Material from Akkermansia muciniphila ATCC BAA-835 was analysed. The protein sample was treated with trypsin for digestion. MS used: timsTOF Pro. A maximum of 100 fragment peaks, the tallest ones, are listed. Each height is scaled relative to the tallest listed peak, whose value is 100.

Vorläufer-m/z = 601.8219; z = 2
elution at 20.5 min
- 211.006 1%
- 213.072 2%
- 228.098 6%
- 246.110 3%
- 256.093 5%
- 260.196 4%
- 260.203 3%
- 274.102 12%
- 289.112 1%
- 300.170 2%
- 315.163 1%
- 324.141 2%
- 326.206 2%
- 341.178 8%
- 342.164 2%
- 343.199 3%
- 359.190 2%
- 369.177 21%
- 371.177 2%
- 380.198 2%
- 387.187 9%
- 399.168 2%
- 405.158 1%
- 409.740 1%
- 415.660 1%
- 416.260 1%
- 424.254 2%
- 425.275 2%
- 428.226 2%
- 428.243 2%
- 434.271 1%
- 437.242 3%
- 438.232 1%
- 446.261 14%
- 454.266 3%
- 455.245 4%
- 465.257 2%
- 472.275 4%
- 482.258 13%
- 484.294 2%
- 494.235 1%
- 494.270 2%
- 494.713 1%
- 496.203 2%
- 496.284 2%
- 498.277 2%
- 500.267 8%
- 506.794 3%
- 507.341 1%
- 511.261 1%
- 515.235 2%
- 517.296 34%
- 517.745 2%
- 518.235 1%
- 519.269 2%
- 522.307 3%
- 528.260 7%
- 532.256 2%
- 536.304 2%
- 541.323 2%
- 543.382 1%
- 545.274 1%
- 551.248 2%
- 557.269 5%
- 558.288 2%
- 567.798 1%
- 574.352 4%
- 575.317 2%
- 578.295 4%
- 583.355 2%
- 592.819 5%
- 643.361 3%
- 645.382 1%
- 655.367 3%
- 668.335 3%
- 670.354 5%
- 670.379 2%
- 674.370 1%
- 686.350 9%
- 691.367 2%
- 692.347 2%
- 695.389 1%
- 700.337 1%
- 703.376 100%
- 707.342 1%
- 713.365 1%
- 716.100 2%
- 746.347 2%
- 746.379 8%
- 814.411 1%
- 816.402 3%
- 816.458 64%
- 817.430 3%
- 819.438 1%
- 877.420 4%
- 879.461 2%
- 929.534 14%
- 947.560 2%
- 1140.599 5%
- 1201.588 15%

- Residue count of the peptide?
  11 amino acid residues.

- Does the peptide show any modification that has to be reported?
  No, there is none to report.

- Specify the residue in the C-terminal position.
  K = lysine.

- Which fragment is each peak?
  y6+ (703.376), y7+ (816.458), y5+ (517.296), b4-H2O+ (369.177), y8+ (929.534), y4+ (446.261), b5-H2O+ (482.258), b3+ (274.102), b6+ (686.350), b4+ (387.187), b5+ (500.267), prec-H2O++ (592.819), b3-H2O+ (256.093), a5+ (472.275), y2+ (260.196), a3+ (246.110), y9-H2O++ (506.794), b6-H2O+ (668.335), y4-H2O+ (428.243), int. LWAG (428.226), int. LLWA (484.294), int. LW (300.170), a4+ (359.190), b8+ (814.411)

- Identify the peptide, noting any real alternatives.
  1. DGTLLWAGEIK (secure)

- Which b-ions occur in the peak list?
  b3, b4, b5, b6 and b8.

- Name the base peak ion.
  The peak at m/z 703.376 is the ion y6+, which here means the last 6 residues (WAGEIK), charge 1+.

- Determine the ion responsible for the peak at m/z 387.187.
  The ion at m/z 387.187 is b4+, corresponding to the first 4 residues (DGTL), charge 1+.

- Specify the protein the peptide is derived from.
  Redoxin domain protein (Amuc_0260, B2UMF4), residues 522 to 532.